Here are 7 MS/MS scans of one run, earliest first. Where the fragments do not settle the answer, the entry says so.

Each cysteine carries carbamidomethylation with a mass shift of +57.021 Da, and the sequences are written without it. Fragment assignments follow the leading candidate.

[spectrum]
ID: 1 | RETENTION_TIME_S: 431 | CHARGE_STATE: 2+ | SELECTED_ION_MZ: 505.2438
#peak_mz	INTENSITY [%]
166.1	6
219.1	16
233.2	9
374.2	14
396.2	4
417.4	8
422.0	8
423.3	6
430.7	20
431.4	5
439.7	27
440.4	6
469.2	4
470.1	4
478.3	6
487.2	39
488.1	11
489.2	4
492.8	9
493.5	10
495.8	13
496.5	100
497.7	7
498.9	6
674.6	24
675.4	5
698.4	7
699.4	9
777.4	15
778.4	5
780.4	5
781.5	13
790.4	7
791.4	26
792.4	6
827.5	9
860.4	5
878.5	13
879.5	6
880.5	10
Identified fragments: 219.1 = y2 +SL, 791.4 = b9, 878.5 = b10 +S, 439.7 = b10 2+, 487.2 = b6-NH3, 860.4 = b10-H2O, 496.5 = p-H2O 2+, 488.1 = b6-NH3 isotope, 792.4 = b9 isotope, 879.5 = b10 isotope
Assignment: SGSKSGN[Deamidated]TASL
Certainty: 60%

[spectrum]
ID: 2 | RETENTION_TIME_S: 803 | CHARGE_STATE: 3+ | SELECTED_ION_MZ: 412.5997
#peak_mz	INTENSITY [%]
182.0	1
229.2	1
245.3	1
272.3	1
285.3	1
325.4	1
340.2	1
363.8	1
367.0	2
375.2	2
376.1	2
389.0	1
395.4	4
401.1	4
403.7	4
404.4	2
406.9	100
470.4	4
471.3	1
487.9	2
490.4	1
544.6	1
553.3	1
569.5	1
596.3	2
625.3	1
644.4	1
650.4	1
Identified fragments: 470.4 = y4, 406.9 = p-H2O 3+, 471.3 = y4 isotope
Assignment: QQKPGKVPKLL
Certainty: 99%
Elemental formula: C57H102N16O14 | Theoretical neutral mass: 1234.7761 Da | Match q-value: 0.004 | Stretches of unproven order: Q1-V7, P8-L11

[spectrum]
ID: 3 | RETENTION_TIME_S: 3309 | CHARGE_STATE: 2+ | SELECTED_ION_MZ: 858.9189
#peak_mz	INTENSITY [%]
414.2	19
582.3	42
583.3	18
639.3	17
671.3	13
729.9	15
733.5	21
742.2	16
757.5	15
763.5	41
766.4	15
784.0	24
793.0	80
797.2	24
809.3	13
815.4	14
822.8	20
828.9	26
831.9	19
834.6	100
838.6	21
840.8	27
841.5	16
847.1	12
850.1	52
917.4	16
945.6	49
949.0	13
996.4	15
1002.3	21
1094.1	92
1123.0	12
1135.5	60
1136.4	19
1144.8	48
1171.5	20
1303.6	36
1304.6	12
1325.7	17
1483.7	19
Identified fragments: 1135.5 = y11, 1303.6 = y13 +PA, 414.2 = b4, 582.3 = b6 +PA, 996.4 = b10, 1325.7 = b13 +DLT, 1483.7 = b15 +SA, 850.1 = p-H2O 2+, 583.3 = b6 isotope, 1136.4 = y11 isotope, 1304.6 = y13 isotope
Assignment: LTAQPAPTSEDLTSATN
Certainty: 90%
Elemental formula: C71H117N19O30 | Theoretical neutral mass: 1715.8214 Da | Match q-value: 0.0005 | Stretches of unproven order: L1-Q4, P5-A6, P7-E10, D11-T13, S14-A15, T16-N17

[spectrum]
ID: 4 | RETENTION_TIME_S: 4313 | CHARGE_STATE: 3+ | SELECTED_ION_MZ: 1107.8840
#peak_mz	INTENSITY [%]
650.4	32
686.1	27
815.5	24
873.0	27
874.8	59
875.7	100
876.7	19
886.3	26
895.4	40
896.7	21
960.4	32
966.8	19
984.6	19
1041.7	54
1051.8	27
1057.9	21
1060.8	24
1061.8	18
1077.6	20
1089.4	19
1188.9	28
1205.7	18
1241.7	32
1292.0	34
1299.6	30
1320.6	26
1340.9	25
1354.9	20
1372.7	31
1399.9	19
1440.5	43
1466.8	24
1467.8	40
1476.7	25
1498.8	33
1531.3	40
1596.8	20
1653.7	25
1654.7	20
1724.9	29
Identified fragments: 1077.6 = y10, 1205.7 = y11 +Q, 1320.6 = y12 +D, 1467.8 = y13 +F, 1653.7 = y15 +GE, 1292.0 = y25 2+, 1440.5 = y27 2+ +HC, 960.4 = y27 3+, 1041.7 = y30 3+ +TAA, 895.4 = b9, 1299.6 = b13, 650.4 = b13 2+, 1531.3 = b30 2+, 1466.8 = b29 2+ or y28-H2O 2+, 1596.8 = y14 or b16, 1724.9 = y16 or b18, 1654.7 = y15 isotope
Assignment: VVTAAHCGVTTSDVVVAGEFDQGSSSEKIQ[Deamidated]KL at M+1
Certainty: 80%
Alternatives: VVTAAHCGVTTSDVVVAGEFDQ[Deamidated]GSSSEKIQKL at M+1, probability 10%

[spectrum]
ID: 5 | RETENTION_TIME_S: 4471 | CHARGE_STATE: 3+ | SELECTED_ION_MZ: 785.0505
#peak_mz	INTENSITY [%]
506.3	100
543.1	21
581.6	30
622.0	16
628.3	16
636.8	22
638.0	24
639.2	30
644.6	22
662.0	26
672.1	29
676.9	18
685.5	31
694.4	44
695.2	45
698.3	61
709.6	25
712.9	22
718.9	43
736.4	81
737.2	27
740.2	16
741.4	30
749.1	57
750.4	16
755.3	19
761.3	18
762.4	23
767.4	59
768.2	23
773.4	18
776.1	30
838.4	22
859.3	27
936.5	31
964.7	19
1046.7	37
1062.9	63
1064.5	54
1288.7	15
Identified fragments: 639.2 = y5, 838.4 = y7 +QA, 1064.5 = y9 +EP, 581.6 = y10 2+ +P, 695.2 = y12 2+ +PM, 1288.7 = b12, 644.6 = b12 2+, 709.6 = b13 2+ +E, 638.0 = y11-H2O 2+, 749.1 = b14-H2O 2+
Assignment: SPEKYVTSAPMPEPQAPGRYF at M+1
Certainty: 60%

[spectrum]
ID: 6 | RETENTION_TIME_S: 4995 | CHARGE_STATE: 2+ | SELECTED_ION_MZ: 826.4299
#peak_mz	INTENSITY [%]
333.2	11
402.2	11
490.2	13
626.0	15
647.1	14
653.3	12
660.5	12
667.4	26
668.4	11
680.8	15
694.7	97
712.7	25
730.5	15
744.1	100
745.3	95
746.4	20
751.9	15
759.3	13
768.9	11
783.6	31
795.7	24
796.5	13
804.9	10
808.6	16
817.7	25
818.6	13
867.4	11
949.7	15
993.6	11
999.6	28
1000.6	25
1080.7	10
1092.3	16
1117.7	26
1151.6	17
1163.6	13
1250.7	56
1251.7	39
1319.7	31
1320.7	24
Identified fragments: 333.2 = y2 +KW, 999.6 = y8, 712.7 = y11 2+ +NFY, 490.2 = b4, 653.3 = b5 +Y, 993.6 = b8 +PKD, 1319.7 = b11 +INV, 660.5 = b11 2+, 817.7 = p-H2O 2+, 1320.7 = b11 isotope
Assignment: LN[Deamidated]NFYPKDINVKW
Certainty: 35%
Alternatives: LNN[Deamidated]FYPKDINVKW, probability 30%
Localization is not certain.

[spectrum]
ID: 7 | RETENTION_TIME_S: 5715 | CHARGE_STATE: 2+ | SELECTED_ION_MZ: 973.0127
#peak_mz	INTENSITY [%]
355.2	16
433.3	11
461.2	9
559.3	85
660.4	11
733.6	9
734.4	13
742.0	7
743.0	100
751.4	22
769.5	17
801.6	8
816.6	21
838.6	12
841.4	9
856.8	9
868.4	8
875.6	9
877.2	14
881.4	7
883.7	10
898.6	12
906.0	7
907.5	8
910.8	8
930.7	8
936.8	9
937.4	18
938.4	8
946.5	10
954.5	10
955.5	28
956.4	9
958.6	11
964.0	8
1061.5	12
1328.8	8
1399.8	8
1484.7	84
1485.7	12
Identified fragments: 559.3 = y10 2+, 1484.7 = y14, 743.0 = y14 2+, 816.6 = y15 2+ +F, 461.2 = b4, 958.6 = b9, 1328.8 = b12 +ELQ, 1399.8 = b13 +A, 907.5 = b17 2+, 841.4 = y8-NH3, 433.3 = a4, 801.6 = a8, 964.0 = p-H2O 2+, 1485.7 = y14 isotope
Assignment: VTLFPPSSEELQANKATL
Certainty: 90%
Elemental formula: C87H141N21O29 | Theoretical neutral mass: 1944.0204 Da | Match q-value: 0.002 | Stretches of unproven order: V1-L3, P5-S8, E10-Q12, N14-T17

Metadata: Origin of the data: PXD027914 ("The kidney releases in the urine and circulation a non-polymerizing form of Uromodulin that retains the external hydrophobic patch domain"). Biological source: Homo sapiens. The study asks whether a non-polymerizing form of uromodulin that keeps the external hydrophobic patch (THP+EHP) exists in urine and serum. Uromodulin was immunoprecipitated from human urine (after removing polymerizing THP) or from serum and digested with trypsin or chymotrypsin to map its C terminus by LC-MS/MS with different fragmentation modes. Experimental condition: method: Orbitrap Fusion Lumos, chymotrypsin digest, CID. Enzymatic digestion was performed using chymotrypsin. Note that fragmentation was by CID. The fragment scans are low resolution (about ±0.5 m/z).